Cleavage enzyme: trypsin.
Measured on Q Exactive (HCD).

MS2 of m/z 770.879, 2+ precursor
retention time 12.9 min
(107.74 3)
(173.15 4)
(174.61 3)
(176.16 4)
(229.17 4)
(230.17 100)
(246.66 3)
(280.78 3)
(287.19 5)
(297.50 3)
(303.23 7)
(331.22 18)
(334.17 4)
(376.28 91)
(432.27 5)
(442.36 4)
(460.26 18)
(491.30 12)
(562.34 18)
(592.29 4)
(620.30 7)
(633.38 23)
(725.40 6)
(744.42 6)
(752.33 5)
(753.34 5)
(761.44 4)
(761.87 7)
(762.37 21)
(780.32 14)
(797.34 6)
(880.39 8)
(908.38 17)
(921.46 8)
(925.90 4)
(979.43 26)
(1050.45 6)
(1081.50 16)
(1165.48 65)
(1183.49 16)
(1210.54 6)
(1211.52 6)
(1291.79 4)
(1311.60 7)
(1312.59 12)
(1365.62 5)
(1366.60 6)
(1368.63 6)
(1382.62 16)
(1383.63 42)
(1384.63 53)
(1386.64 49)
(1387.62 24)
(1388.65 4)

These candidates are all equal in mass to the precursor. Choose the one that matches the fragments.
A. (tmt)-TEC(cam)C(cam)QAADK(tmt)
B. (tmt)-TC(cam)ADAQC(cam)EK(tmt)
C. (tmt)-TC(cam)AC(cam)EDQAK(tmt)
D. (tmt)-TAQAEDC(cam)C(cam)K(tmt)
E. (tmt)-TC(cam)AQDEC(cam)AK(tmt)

A = (tmt)-TEC(cam)C(cam)QAADK(tmt).

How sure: near certain, 99%
Fragment annotation: 230.17 cleaved tag, 303.23 a1, 331.22 b1, 376.28 y1, 432.27 a2, 460.26 b2, 491.30 y2, 562.34 y3, 592.29 a3, 620.30 b3, 633.38 y4, 744.42 y5-NH3, 752.33 a4, 761.44 y5, 761.87 parent-H2O^2, 762.37 parent-NH3^2, 780.32 b4, 880.39 a5, 908.38 b5, 921.46 y6, 979.43 b6, 1050.45 b7, 1081.50 y7, 1165.48 b8, 1210.54 y8